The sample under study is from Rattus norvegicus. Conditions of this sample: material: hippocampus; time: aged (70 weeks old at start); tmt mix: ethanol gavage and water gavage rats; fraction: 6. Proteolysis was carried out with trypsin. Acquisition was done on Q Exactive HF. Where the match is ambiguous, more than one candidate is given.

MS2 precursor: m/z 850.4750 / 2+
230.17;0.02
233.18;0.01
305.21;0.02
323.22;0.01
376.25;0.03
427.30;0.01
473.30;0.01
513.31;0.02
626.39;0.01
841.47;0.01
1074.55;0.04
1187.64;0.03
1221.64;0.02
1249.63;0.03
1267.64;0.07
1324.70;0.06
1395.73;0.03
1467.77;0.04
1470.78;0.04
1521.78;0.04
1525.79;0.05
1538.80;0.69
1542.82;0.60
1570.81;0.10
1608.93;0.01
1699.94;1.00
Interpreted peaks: y6 at 1074.55, y7 +I at 1187.64, y8 +H at 1324.70, b1 +[TMTpro]-A at 376.25, b2 +H at 513.31, b3 +I at 626.39, b8 at 1249.63, a8 at 1221.64, p-H2O(2+) at 841.47, p at 1699.94, tag ion at 305.21
Peptide: [TMTpro]-AHIAQLC[Carbamidomethyl]EK[TMTpro] with a sodium ion in place of a proton (+21.982 Da); the site is not settled (confidence 40%)